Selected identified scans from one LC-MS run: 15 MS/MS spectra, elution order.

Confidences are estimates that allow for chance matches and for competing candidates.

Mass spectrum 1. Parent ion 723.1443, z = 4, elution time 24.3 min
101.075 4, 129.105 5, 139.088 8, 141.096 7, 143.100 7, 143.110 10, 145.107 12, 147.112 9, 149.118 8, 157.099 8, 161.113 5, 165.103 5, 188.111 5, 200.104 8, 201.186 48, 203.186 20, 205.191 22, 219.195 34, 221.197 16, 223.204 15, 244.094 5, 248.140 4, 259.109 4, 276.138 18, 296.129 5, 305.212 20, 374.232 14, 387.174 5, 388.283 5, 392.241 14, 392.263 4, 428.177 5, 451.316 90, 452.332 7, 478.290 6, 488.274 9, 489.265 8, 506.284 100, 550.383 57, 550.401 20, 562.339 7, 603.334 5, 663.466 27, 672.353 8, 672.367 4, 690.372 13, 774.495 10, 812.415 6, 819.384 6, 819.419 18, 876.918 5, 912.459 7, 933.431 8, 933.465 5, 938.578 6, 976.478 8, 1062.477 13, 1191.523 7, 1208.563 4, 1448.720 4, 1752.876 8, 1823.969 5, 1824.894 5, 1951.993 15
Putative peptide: (itraq8)-SNPSENEEK(itraq8)EAQFQLVK(itraq8)
Estimated probability: 99%
Peak labels: b2 = 506.284; y1 = 451.316; y2 = 550.383; y3 = 663.466; intact tag = 305.212; b5 = 819.419; b12 = 1951.993; b1 = 392.241; b4 = 690.372; b7 = 1062.477; y4-NH3 = 774.495; b2-H2O = 488.274; b2-NH3 = 489.265; b12²⁺ = 976.478; b10 = 1752.876; b8 = 1191.523; b11²⁺ = 912.459; a2 = 478.290; y5 = 938.578; b9²⁺ = 812.415; b6 = 933.465; internal NPSE = 428.177; b3 = 603.334; b4-H2O = 672.367

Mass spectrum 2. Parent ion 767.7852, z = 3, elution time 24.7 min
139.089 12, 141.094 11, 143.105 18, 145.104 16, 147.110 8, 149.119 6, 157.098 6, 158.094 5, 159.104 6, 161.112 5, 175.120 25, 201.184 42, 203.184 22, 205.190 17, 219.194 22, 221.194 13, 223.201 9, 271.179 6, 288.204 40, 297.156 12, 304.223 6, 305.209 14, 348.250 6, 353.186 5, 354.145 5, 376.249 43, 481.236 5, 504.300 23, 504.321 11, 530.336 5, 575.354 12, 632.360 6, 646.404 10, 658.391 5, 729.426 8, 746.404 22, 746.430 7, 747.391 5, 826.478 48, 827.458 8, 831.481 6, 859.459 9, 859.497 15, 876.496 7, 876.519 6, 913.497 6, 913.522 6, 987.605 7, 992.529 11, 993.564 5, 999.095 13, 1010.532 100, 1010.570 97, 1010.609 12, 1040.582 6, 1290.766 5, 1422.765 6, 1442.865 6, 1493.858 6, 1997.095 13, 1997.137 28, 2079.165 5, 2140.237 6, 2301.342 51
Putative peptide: (itraq8)-AQAGGGLK(itraq8)PSPAQLELR
Estimated probability: 99%
Peak labels: y9 = 1010.570; y7 = 826.478; b1 = 376.249; y2 = 288.204; b15-NH3 = 1997.137; y1 = 175.120; b2 = 504.300; b6 = 746.404; b7 = 859.497; internal PAQ = 297.156; b3 = 575.354; b8²⁺ = 646.404; y6 = 729.426; b4 = 632.360; y8 = 913.522; a1 = 348.250; y2-NH3 = 271.179; y10 = 1442.865; y4 = 530.336; internal PSPA = 353.186; y1-NH3 = 158.094; y5 = 658.391

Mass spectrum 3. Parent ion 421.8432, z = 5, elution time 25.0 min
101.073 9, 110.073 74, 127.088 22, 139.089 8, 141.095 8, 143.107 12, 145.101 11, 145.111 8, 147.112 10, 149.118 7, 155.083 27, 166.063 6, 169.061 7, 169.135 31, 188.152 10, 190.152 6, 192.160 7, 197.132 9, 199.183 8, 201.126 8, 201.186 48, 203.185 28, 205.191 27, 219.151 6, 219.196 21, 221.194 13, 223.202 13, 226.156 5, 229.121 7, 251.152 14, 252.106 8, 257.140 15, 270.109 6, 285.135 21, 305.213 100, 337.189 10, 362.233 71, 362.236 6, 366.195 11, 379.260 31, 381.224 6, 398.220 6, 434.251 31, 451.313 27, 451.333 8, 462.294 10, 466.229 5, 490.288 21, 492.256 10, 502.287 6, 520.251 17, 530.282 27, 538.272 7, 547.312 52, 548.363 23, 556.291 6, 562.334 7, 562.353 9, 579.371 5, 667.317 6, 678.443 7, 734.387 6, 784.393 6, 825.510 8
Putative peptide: (itraq8)-GQGPVEGTIHFVQK(itraq8)
Estimated probability: 99%
Peak labels: intact tag = 305.213; immonium H = 110.073; b1 = 362.233; b3 = 547.312; b3-NH3 = 530.282; y1 = 451.313; b2 = 490.288; a2 = 462.294; y2-NH3 = 562.353; y4 = 825.510; y3 = 678.443; internal IHF = 398.220; y2 = 579.371

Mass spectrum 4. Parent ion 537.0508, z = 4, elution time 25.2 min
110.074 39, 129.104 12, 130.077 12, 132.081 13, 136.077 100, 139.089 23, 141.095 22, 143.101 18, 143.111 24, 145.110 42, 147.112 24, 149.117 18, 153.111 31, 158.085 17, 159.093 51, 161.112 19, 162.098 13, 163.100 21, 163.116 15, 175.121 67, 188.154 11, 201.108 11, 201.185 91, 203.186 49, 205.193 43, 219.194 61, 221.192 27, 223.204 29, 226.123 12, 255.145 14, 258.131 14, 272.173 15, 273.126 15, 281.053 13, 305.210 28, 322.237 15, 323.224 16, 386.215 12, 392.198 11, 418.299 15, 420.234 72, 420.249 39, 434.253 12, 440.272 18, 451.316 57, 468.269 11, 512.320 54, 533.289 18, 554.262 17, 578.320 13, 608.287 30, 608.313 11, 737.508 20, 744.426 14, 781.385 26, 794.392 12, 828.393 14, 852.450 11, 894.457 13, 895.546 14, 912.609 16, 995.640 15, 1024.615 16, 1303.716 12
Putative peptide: (itraq8)-K(itraq8)TGQPMINLYTDR
Estimated probability: 99%
Peak labels: immonium Y = 136.077; y1 = 175.121; b4²⁺ = 512.320; intact tag = 305.210; y6 = 781.385; b1 = 737.508; y4 = 554.262; y7 = 894.457

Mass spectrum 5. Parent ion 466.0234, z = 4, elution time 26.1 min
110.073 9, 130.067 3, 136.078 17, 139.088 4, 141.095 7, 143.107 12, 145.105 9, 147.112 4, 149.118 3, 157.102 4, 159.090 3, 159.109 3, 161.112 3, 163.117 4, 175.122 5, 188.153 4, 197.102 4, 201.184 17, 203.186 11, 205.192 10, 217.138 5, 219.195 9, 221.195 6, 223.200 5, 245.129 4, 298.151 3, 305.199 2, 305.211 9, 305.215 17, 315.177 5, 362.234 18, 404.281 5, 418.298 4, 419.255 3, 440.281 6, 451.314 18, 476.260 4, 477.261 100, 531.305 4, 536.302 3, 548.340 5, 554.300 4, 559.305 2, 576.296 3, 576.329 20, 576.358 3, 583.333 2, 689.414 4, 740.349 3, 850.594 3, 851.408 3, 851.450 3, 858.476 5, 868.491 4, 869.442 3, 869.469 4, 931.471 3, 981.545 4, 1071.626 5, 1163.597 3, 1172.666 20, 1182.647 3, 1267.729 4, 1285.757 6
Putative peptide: (itraq8)-GDVLTGRPFYK(itraq8)
Estimated probability: 99%
Peak labels: b2 = 477.261; b3 = 576.329; y7 = 1172.666; y1 = 451.314; b1 = 362.234; immonium Y = 136.078; intact tag = 305.211; y8 = 1285.757; y6 = 1071.626; internal TGR = 315.177; a3 = 548.340; internal PF = 245.129; b4 = 689.414

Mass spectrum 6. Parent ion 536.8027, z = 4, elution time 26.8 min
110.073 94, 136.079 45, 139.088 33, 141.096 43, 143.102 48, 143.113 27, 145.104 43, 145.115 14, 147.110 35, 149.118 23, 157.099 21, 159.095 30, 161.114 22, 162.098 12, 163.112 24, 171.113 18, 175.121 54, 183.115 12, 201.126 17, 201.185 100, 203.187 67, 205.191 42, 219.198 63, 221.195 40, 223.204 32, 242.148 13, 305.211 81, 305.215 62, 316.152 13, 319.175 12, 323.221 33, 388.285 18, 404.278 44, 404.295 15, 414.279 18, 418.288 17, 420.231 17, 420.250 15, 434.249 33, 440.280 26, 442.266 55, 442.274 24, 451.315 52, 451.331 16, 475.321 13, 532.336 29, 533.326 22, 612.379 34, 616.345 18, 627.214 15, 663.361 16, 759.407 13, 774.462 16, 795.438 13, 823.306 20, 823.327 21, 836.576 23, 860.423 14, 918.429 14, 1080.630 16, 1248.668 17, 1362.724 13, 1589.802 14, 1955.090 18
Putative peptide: (itraq8)-HLGAVNTIVFVDENRR
Estimated probability: 90%
Peak labels: immonium H = 110.073; intact tag = 305.215; y1 = 175.121; b3 = 612.379; b1 = 442.274; a1 = 414.279; y10 = 1248.668; y7-NH3 = 918.429; y11 = 1362.724; y14²⁺ = 795.438

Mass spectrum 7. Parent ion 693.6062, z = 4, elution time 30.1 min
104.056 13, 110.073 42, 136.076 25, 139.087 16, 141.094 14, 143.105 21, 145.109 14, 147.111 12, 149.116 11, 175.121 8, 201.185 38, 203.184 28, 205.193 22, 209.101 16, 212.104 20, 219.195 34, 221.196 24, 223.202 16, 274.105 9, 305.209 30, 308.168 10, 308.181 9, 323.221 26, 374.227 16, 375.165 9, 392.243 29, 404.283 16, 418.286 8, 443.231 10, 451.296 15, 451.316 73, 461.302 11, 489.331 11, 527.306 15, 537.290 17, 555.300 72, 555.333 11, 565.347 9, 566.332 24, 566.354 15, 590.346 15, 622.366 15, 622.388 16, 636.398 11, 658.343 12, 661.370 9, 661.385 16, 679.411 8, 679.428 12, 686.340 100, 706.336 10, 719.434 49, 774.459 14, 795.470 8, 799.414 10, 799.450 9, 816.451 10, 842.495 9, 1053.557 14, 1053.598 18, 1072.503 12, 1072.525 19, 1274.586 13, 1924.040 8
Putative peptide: (itraq8)-SYMISADMAHAVHPNYLDK(itraq8)
Estimated probability: 99%
Peak labels: b3 = 686.340; y1 = 451.316; b2 = 555.300; immonium H = 110.073; b1 = 392.243; immonium Y = 136.076; b7 = 1072.525; y6 = 1053.598; b2-H2O = 537.290; y2 = 566.354; y6²⁺ = 527.306; b9 = 1274.586; y3 = 679.428; y15³⁺ = 658.343; internal HAV = 308.168; b10²⁺ = 706.336; internal SAD = 274.105; internal PNY = 375.165; y4 = 842.495

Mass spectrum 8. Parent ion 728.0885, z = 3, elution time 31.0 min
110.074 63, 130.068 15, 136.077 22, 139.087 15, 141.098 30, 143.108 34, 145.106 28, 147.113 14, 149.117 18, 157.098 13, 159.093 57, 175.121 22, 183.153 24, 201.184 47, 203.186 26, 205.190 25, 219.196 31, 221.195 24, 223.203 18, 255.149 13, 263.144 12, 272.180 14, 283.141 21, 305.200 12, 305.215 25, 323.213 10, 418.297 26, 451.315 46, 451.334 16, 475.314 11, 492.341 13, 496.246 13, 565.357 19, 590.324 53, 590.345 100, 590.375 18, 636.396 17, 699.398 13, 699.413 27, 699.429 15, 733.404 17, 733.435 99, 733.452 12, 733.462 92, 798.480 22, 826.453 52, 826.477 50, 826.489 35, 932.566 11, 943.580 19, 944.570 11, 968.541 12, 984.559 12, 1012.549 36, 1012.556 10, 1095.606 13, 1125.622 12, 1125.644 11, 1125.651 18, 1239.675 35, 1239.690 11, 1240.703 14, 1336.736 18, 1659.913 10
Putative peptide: (itraq8)-LGDHVWLNPLPANK(itraq8)
Estimated probability: 99%
Peak labels: b3 = 590.345; immonium H = 110.074; immonium W = 159.093; b5 = 826.477; y1 = 451.315; b6 = 1012.549; b8 = 1239.675; b1 = 418.297; a5 = 798.480; internal PAN = 283.141; y2 = 565.357; y6 = 943.580; b9 = 1336.736; y3 = 636.396; a6 = 984.559; y4 = 733.452; b7 = 1125.644; b2 = 475.314

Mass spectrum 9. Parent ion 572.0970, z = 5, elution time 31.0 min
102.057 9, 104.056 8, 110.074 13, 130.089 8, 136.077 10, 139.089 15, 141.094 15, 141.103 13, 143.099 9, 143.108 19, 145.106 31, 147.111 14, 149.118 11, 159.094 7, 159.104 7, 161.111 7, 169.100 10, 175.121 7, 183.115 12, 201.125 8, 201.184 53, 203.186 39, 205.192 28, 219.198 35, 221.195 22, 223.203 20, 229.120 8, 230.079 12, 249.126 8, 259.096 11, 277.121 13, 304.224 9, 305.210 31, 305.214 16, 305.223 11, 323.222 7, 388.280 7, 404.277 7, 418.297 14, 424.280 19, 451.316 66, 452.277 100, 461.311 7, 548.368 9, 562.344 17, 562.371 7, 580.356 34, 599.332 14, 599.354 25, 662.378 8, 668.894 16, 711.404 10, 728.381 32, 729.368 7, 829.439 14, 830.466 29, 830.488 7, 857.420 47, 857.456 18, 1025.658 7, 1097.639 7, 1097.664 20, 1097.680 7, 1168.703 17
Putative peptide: (itraq8)-FFEEVNDPAK(itraq8)NDMMEK(itraq8)
Estimated probability: 90%
Peak labels: b1 = 452.277; y1 = 451.316; b4 = 857.420; y2 = 580.356; b3 = 728.381; intact tag = 305.210; b2 = 599.354; a1 = 424.280; y2-H2O = 562.344; y3 = 711.404; immonium M = 104.056

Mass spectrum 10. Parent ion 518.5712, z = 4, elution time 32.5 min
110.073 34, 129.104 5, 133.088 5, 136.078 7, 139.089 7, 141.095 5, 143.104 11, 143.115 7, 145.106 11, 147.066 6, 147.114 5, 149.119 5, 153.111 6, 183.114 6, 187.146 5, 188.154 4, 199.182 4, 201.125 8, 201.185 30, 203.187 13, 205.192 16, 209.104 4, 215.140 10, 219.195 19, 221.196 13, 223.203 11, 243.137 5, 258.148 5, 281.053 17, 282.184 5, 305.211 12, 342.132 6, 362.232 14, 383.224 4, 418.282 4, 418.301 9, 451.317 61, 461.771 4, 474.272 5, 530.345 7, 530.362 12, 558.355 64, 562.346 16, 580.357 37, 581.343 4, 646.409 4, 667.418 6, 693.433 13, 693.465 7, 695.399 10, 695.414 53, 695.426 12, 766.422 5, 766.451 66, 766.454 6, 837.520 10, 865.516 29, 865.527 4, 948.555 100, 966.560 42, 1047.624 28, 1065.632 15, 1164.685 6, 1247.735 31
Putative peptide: (itraq8)-GPVHAVTVVTLLEK(itraq8)
Estimated probability: 99%
Peak labels: b7-H2O = 948.555; b5 = 766.451; b3 = 558.355; y1 = 451.317; b4 = 695.414; b7 = 966.560; y2 = 580.357; immonium H = 110.073; b10-H2O = 1247.735; b6 = 865.516; b8-H2O = 1047.624; y2-H2O = 562.346; b8 = 1065.632; b1 = 362.232; y3 = 693.433; a3 = 530.362; intact tag = 305.211; a6 = 837.520; internal TL = 215.140; b9 = 1164.685; a4 = 667.418; internal HA = 209.104

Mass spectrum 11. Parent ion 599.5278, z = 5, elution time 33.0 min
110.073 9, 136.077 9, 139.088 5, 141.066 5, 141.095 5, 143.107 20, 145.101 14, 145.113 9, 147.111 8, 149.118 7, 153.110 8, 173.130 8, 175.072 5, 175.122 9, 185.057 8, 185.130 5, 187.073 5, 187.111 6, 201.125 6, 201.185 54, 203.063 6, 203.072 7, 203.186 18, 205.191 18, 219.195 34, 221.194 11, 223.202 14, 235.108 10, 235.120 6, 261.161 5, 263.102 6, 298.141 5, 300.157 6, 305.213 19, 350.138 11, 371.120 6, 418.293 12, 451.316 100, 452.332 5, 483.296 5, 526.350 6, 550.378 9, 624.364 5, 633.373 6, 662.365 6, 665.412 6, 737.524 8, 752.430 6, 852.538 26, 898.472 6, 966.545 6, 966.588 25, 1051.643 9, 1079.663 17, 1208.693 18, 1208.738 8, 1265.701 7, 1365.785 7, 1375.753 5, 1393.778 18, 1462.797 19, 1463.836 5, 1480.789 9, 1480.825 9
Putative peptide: (itraq8)-K(itraq8)DNLEGQSLSDFLADSDVK(itraq8)
Estimated probability: 99%
Peak labels: y1 = 451.316; b2 = 852.538; b3 = 966.588; intact tag = 305.213; b8-H2O = 1462.797; b7 = 1393.778; b5 = 1208.693; b4 = 1079.663; b8 = 1480.825; y2 = 550.378; b1 = 737.524; a7 = 1365.785; internal LEG = 300.157; y3 = 665.412; b11²⁺ = 898.472; b6²⁺ = 633.373; b7-H2O = 1375.753; b6-H2O²⁺ = 624.364

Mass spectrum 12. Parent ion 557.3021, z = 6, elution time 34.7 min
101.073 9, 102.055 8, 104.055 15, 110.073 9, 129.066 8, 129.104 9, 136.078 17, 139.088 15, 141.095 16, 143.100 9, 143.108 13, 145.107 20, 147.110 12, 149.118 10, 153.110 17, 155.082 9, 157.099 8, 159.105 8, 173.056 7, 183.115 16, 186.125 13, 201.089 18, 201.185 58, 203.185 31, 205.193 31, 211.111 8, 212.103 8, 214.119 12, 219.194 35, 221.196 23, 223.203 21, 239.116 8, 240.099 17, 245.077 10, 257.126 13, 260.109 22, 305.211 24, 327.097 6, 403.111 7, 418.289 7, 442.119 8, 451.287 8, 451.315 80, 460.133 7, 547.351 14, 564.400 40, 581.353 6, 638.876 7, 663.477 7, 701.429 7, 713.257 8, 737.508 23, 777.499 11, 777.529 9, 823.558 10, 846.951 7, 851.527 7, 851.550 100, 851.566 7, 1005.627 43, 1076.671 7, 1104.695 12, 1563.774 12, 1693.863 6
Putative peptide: (itraq8)-K(itraq8)NPGVGNGDDEAAELMQQVNVLK(itraq8)
Estimated probability: 90%
Peak labels: b2 = 851.550; y1 = 451.315; b4 = 1005.627; y2 = 564.400; intact tag = 305.211; b1 = 737.508; immonium M = 104.055; internal GVG = 214.119; b5 = 1104.695; y4 = 777.499; a2 = 823.558; immonium E = 102.055; y3 = 663.477; b6²⁺ = 581.353

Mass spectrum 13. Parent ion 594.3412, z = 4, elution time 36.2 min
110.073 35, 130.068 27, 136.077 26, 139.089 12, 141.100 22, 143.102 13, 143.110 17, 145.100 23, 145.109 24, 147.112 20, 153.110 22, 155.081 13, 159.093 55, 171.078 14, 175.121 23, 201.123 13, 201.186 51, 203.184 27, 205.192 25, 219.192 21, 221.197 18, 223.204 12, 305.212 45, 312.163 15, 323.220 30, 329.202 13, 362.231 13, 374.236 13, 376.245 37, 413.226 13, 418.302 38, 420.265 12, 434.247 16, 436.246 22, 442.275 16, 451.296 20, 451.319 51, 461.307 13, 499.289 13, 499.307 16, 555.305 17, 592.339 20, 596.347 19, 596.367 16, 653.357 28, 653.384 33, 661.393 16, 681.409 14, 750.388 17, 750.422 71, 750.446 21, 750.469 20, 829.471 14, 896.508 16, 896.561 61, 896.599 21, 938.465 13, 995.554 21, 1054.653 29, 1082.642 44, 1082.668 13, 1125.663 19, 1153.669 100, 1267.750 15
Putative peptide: (itraq8)-RPPALGWALLGTSPGPGLGPR
Estimated probability: 99%
Peak labels: b8 = 1153.669; y8 = 750.422; b6 = 896.561; immonium W = 159.093; intact tag = 305.212; b7 = 1082.642; y7 = 653.384; y1 = 175.121; y6 = 596.347; y4 = 442.275; y5 = 499.307; y3-NH3 = 312.163; b10-H2O²⁺ = 681.409; b1 = 461.307

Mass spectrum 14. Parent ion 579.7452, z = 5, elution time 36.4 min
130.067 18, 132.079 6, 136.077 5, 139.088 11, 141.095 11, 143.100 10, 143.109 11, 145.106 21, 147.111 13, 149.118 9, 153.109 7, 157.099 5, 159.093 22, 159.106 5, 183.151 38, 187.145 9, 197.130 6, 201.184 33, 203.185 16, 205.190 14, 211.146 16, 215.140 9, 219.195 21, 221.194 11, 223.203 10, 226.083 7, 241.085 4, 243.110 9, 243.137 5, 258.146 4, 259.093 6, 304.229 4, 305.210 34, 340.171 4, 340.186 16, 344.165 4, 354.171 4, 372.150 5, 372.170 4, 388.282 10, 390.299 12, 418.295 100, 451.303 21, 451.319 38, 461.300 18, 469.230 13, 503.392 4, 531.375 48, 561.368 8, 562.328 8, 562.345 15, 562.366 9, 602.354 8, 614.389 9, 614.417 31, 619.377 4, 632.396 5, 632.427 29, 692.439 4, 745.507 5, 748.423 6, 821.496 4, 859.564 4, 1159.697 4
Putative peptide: (itraq8)-LITINQEWK(itraq8)PIEELQK(itraq8)
Estimated probability: 90%
Peak labels: b1 = 418.295; b2 = 531.375; y1 = 451.319; intact tag = 305.210; b3-H2O = 614.417; b3 = 632.427; immonium W = 159.093; internal PIE = 340.186; y2-NH3 = 562.345; internal PIEE = 469.230; a1 = 390.299; y2-H2O = 561.368; internal EWK(itraq8) = 748.423; internal NQE = 372.150; b4 = 745.507; a2 = 503.392; y4 = 821.496; b5 = 859.564

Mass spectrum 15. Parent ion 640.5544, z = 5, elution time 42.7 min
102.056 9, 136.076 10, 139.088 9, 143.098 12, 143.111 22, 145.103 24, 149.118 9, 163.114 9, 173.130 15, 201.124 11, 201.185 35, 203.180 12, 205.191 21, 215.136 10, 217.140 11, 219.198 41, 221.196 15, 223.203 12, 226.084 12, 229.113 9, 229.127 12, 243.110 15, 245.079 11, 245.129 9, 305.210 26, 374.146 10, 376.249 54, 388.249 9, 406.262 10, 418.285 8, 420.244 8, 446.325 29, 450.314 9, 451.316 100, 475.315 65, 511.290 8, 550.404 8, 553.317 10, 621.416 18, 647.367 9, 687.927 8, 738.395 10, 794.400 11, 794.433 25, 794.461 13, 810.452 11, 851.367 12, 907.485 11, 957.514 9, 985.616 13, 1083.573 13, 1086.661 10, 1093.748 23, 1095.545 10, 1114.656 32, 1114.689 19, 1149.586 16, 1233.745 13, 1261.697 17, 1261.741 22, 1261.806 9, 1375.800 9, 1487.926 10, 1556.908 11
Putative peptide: (itraq8)-TFK(itraq8)EFLLSLDDSVDETEAVK(itraq8)
Estimated probability: 90%
Peak labels: y1 = 451.316; b4 = 1114.656; intact tag = 305.210; b5 = 1261.741; y3 = 621.416; b3 = 985.616; a5 = 1233.745; b8-H2O = 1556.908; b1 = 406.262; b7 = 1487.926; immonium E = 102.056; b6²⁺ = 687.927

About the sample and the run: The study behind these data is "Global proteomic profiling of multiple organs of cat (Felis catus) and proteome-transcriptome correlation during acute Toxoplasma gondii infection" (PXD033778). Derived from Felis catus. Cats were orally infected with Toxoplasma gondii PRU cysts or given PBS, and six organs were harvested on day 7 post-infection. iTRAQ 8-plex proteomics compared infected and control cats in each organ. Recorded for this sample: time: 7 days post-infection. Enzymatic digestion was performed using trypsin. The spectra were recorded on TripleTOF 5600.